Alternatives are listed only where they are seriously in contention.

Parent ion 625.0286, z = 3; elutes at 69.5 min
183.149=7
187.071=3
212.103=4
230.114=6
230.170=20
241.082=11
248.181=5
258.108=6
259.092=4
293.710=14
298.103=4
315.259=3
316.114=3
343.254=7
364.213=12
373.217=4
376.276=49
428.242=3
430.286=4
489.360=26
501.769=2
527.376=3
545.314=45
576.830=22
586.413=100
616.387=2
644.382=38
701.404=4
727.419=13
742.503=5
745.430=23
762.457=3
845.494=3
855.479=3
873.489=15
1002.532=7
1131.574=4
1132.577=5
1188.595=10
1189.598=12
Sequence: [TMT6plex]-ISDVTQEEGVPLK[TMT6plex] - near certain
Mods: a TMT 6/10/11-plex tag on the N-terminus and a TMT 6/10/11-plex tag on K13; Monoisotopic mass: 1872.0610 Da; Precursor mass error: +1.6 ppm; Cleavages seen: 12 of 12; Observed mass: 1872.064 Da; Order not fixed by the main ion series: none
Peaks accounted for: 586.413 (y3), 376.276 (y1), 545.314 (b3), 644.382 (b4), 489.360 (y2), 745.430 (b5), 230.170 (intact tag), 873.489 (b6), 293.710 (y3²⁺), 727.419 (b5-H2O), 1189.598 (b9 iso1), 241.082 (EE-H2O internal), 1188.595 (b9), 1002.532 (b7), 343.254 (b1), 230.114 (TQ internal), 258.108 (QE internal), 742.503 (y5), 1132.577 (b8 iso1), 1131.574 (b8), 212.103 (TQ-H2O internal), 298.103 (EEG-H2O internal), 259.092 (EE internal), 430.286 (b2), 316.114 (EEG internal), 845.494 (a6), 855.479 (b6-H2O), 187.071 (EG internal), 315.259 (a1), 616.387 (a4)

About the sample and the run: organism=Drosophila melanogaster. Cleavage enzyme: trypsin. The spectra come from Orbitrap Fusion, and fragmentation was by HCD.